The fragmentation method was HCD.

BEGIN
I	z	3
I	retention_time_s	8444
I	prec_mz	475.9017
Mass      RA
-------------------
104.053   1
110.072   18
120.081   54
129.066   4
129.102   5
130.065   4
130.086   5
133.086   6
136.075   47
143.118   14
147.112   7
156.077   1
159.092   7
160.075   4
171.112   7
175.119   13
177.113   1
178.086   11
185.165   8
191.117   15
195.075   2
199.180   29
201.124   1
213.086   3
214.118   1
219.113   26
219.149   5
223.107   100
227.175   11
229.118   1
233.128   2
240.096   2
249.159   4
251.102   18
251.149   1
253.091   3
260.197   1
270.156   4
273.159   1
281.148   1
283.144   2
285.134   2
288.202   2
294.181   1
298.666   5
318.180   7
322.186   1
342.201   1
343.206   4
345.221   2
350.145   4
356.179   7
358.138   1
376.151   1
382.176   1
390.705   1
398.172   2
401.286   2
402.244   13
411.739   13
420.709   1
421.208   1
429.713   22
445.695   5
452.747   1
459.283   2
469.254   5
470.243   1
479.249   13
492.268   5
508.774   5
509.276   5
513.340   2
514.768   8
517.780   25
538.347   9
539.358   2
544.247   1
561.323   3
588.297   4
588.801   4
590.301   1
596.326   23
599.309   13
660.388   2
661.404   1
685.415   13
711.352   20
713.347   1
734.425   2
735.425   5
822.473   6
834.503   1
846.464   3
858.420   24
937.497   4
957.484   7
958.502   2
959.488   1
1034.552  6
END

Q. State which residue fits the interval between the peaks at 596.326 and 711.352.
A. Observed difference: 115.026. Matching residue: aspartate (D). Residue mass: 115.027.

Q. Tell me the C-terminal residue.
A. R (arginine).

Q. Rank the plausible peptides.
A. SYFAVFDGHGGIR
Posterior probability: 99%

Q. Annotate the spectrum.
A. imm H at 110.072, imm F at 120.081, imm Y at 136.075, int(AV-CO) at 143.118, int(AV) at 171.112, y1 at 175.119, int(FA-CO) at 191.117, int(FA) at 219.113, a2 at 223.107, b2 at 251.102, y5²⁺ at 270.156, y2 at 288.202, y6²⁺ at 298.666, int(FAV) at 318.180, y3 at 345.221, y7²⁺ at 356.179, int(YFA) at 382.176, b3 at 398.172, y4 at 402.244, y8-H2O²⁺ at 420.709, y8-H2O²⁺ iso1 at 421.208, y8²⁺ at 429.713, y9-H2O²⁺ at 470.243, y9²⁺ at 479.249, y10²⁺ at 514.768, y11²⁺ at 588.297, y11²⁺ iso1 at 588.801, y6 at 596.326, y7 at 711.352, parent²⁺ at 713.347, y8 at 858.420, y9 at 957.484

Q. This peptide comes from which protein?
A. Integrin-linked kinase-associated serine/threonine phosphatase 2C (ILKAP, Q9H0C8), residues 146 to 158.

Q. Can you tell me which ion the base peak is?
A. The ion a2 gives the peak at m/z 223.107; it corresponds to the first 2 residues (SY), charge 1+, minus CO.